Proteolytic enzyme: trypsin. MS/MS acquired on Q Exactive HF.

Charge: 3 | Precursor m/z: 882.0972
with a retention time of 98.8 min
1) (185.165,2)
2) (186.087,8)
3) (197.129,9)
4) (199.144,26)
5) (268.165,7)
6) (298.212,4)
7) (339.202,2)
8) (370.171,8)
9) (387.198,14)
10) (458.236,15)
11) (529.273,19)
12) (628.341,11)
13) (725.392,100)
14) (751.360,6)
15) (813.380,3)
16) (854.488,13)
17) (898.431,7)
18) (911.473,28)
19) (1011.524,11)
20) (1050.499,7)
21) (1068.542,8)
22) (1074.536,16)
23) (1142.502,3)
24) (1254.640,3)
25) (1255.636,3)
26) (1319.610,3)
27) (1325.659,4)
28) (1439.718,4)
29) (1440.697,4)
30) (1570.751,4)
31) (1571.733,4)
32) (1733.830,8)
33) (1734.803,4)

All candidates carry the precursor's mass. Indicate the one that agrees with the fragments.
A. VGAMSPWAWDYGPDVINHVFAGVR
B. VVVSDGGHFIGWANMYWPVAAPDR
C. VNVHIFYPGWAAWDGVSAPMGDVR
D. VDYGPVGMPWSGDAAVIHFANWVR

Selected: B, VVVSDGGHFIGWANMYWPVAAPDR. Matching b and y ions: 0 for A, 18 for B, 0 for C and 0 for D.

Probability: 99%
Peak assignments:
m/z 387.198: y3
m/z 458.236: y4
m/z 529.273: y5
m/z 628.341: y6
m/z 725.392: y7
m/z 911.473: y8
m/z 1074.536: y9
m/z 1319.610: y11
m/z 199.144: b2
m/z 298.212: b3
m/z 898.431: b9
m/z 1011.524: b10
m/z 1068.542: b11
m/z 1254.640: b12
m/z 1325.659: b13
m/z 1439.718: b14
m/z 1570.751: b15
m/z 1733.830: b16
m/z 370.171: y3-NH3
m/z 186.087: AN internal
m/z 197.129: PV internal
m/z 268.165: PVA internal
m/z 339.202: PVAA internal
m/z 1255.636: b12 isotope